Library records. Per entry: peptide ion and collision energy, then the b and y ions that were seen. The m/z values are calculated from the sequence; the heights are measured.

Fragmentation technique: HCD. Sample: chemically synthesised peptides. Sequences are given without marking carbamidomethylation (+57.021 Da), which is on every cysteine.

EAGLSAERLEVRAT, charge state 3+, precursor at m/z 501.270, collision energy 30
120.066[1] <y1>
201.087[2] <b2>
258.108[1] <b3>
422.754[3] <y7 2+>
446.272[4] <y4>
487.275[7] <y8 2+>
522.793[22] <y9 2+>
566.309[100] <y10 2+>
575.315[1] <y5>
622.852[5] <y11 2+>
651.362[33] <y12 2+>
686.881[5] <y13 2+>

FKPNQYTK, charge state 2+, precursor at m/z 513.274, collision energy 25
147.113[2] <y1>
276.171[30] <b2>
375.693[7] <y6 2+>
439.740[4] <y7 2+>
653.325[1] <y5>
750.378[100] <y6>
879.436[2] <b7>

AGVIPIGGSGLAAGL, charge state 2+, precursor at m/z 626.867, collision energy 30
129.066[6] <b2>
132.102[58] <y1>
189.123[100] <y2>
228.134[96] <b3>
260.160[24] <y3>
331.198[8] <y4>
341.218[30] <b4>
438.271[9] <b5>
551.355[7] <b6>
588.335[2] <y7>
608.377[4] <b7>
645.357[2] <y8>
665.398[3] <b8>
702.378[8] <y9>
752.430[4] <b9>
809.452[12] <b10>
912.515[55] <y11>
922.536[18] <b11>
993.573[27] <b12>
1025.599[3] <y12>
1064.610[12] <b13>
1121.631[10] <b14>

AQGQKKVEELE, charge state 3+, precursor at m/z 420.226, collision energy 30
148.060[100] <y1>
200.103[45] <b2>
257.124[6] <b3>
261.145[8] <y2>
370.724[2] <b7 2+>
385.183[3] <b4>
435.246[5] <b8 2+>
499.767[20] <b9 2+>
513.278[3] <b5>
530.288[9] <y9 2+>
556.309[7] <b10 2+>
641.373[3] <b6>
740.441[4] <b7>
869.484[2] <b8>
998.527[3] <b9>

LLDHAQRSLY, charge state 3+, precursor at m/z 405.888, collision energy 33
182.081[23] <y1>
227.175[2] <b2>
240.134[5] <b4 2+>
295.165[2] <y2>
382.197[4] <y3>
417.733[4] <b7 2+>
437.730[69] <y7 2+>
461.249[8] <b8 2+>
495.244[24] <y8 2+>
538.298[11] <y4>
551.786[22] <y9 2+>
666.357[40] <y5>
737.394[100] <y6>
874.453[15] <y7>
921.490[2] <b8>
989.480[6] <y8>

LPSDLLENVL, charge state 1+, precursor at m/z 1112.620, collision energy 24
413.203[4] <b4>
526.287[13] <b5>
639.371[17] <b6>
768.414[25] <b7>
882.457[22] <b8>
981.525[100] <b9>
999.536[4] <y9>

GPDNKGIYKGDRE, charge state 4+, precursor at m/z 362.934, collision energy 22
155.081[5] <b2>
238.609[1] <y4 2+>
270.108[6] <b3>
302.656[3] <y5 2+>
304.162[4] <y2>
313.163[1] <y8 3+>
344.182[2] <b10 3+>
355.861[2] <y9 3+>
382.524[3] <b11 3+>
384.188[14] <y6 2+>
393.875[30] <y10 3+>
419.188[3] <y3>
432.218[100] <y11 3+>
440.730[3] <y7 2+>
464.569[26] <y12 3+>
469.241[23] <y8 2+>
476.210[19] <y4>
533.288[5] <y9 2+>
590.309[3] <y10 2+>
604.305[3] <y5>
647.823[2] <y11 2+>

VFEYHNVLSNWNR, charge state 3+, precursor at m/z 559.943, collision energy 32
175.119[10] <y1>
247.144[21] <b2>
289.162[8] <y2>
376.187[2] <b3>
395.680[8] <b6 2+>
445.214[2] <b7 2+>
475.241[17] <y3>
570.289[44] <y9 2+>
589.284[25] <y4>
651.821[18] <y10 2+>
676.316[100] <y5>
716.342[21] <y11 2+>
789.400[61] <y6>
789.876[49] <y12 2+>
888.469[22] <y7>
889.420[20] <b7>
1002.504[46] <b8>
1139.570[7] <y9>
1302.634[2] <y10>

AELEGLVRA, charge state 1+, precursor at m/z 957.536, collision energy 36
201.087[43] <b2>
246.156[8] <y2>
314.171[20] <b3>
500.235[22] <b5>
515.330[54] <y5>
613.319[9] <b6>
757.457[31] <y7>
868.489[12] <b8>
886.499[100] <y8>